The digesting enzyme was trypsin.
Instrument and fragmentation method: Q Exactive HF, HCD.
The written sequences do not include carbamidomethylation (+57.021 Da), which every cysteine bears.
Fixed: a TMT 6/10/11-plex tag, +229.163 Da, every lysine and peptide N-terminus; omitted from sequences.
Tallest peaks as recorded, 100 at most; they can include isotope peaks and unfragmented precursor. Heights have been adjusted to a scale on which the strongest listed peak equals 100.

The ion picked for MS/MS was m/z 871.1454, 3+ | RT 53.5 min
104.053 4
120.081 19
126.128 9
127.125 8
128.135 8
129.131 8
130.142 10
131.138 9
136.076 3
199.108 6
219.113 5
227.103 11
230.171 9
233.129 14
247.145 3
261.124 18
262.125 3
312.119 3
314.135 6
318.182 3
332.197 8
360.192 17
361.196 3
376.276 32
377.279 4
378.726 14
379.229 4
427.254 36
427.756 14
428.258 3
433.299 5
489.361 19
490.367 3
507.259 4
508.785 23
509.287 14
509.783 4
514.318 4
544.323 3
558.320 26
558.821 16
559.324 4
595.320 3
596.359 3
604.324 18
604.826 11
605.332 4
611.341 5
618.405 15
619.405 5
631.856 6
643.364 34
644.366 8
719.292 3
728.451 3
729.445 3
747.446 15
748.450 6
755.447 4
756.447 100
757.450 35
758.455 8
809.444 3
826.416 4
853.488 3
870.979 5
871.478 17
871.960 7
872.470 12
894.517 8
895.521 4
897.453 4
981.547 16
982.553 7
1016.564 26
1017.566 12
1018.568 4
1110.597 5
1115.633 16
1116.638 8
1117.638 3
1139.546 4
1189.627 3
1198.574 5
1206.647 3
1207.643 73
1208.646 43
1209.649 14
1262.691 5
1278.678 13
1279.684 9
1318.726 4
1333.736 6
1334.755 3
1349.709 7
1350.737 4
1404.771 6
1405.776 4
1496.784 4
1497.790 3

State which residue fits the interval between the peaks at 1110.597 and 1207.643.
The residue mass of proline (P) is 97.053, which matches the gap of 97.046.

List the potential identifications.
AAAAELPYVFAAPESFEELK (99%)

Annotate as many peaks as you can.
b6: 756.447
y8: 1207.643
y8 iso1: 1208.646
b6 iso1: 757.450
b5: 643.364
y1: 376.276
b8: 1016.564
y2: 489.361
immonium F: 120.081
internal PY: 261.124
y8++: 604.324
internal PYV: 360.192
y6: 981.547
b9: 1115.633
y3: 618.405
y4: 747.446
y8 iso2: 1209.649
internal PY-CO: 233.129
y9: 1278.678
b8 iso1: 1017.566
internal PE: 227.103
y8++ iso1: 604.826
reporter ion: 130.142
y9 iso1: 1279.684
tag ion: 230.171
reporter ion: 131.138
reporter ion: 126.128
b5 iso1: 644.366
y5: 894.517
b9 iso1: 1116.638
reporter ion: 127.125
reporter ion: 128.135
b6 iso2: 758.455
reporter ion: 129.131
y10: 1349.709
y6 iso1: 982.553
internal PES: 314.135
internal PE-CO: 199.108
b12: 1404.771
y4 iso1: 748.450
b11: 1333.736
internal FA: 219.113
y3 iso1: 619.405
y7: 1110.597
b10: 1262.691
y1 iso1: 377.279
b12 iso1: 1405.776
y11: 1496.784
b4: 514.318
y5 iso1: 895.521
b8 iso2: 1018.568
y8++ iso2: 605.332
internal PYVF: 507.259
y2 iso1: 490.367
y11 iso1: 1497.790
y8-H2O: 1189.627
internal PESFEE: 719.292
a6: 728.451
internal VFA: 318.182
b9 iso2: 1117.638
internal PYV iso1: 361.196
internal PY iso1: 262.125
internal VF: 247.145
immonium Y: 136.076
y8-H2O++: 595.320